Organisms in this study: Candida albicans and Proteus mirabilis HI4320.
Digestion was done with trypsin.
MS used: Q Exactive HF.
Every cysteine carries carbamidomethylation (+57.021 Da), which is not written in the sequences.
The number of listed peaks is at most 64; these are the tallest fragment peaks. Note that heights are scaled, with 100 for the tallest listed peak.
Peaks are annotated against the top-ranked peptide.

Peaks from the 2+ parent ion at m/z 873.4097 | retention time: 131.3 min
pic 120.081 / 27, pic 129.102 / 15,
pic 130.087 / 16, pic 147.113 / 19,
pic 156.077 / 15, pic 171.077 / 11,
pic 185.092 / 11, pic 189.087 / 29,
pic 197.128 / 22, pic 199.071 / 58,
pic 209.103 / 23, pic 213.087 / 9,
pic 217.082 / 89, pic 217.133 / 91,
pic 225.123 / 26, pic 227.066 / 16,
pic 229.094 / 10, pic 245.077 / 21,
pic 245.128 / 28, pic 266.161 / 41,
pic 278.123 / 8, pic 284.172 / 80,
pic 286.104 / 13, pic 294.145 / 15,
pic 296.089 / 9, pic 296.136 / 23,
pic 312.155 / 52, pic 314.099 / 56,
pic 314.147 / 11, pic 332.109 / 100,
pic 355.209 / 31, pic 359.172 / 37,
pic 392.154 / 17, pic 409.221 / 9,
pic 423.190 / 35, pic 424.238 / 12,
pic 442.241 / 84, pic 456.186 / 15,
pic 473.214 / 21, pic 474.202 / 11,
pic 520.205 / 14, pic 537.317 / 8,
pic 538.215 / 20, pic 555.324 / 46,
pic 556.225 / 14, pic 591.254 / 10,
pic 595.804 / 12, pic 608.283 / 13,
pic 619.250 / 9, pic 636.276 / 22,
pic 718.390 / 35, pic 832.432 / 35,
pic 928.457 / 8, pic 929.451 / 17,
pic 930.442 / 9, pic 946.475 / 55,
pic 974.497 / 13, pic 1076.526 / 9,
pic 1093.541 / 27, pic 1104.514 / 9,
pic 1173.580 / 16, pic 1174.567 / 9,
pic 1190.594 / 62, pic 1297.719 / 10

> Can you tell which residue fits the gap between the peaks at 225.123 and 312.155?
The gap equals 87.032 and corresponds to serine (S), which has a residue mass of 87.032.

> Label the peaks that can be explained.
mz,ion
332.109,internal SED
217.133,internal PF-CO
217.082,internal SE
442.241,y4
284.172,y2
1190.594,y10
199.071,internal SE-H2O
314.099,internal SED-H2O
946.475,y8
312.155,b3
555.324,y5
266.161,y2-H2O
359.172,internal PFN
423.190,b4-H2O
832.432,y7
718.390,y6
355.209,y3
189.087,internal SE-CO
245.128,internal PF
120.081,imm. F
1093.541,y9
225.123,b2
209.103,internal AH
296.136,internal SAH
197.128,a2
636.276,internal PFNNY
245.077,internal ED
473.214,internal PFNN
538.215,b5-H2O
147.113,y1
392.154,internal NNY
929.451,y8-NH3
227.066,internal ED-H2O
130.087,y1-NH3
129.102,y1-H2O
294.145,b3-H2O
556.225,b5
595.804,y10++
474.202,internal DPFN
185.092,internal DP-CO
229.094,internal NN
213.087,internal DP
1076.526,y9-NH3
409.221,internal LSAH
278.123,internal SAH-H2O
928.457,y8-H2O
537.317,y5-H2O

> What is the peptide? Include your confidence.
[-17.0265]-QLSEDPFNNYLSAHK (very high)

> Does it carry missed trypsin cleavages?
No site was missed.

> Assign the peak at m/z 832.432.
mz=832.432; ion=y7; description=the last 7 residues (NYLSAHK), charge 1+

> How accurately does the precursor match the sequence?
We calculate m/z 873.4101, so the error is -0.5 ppm.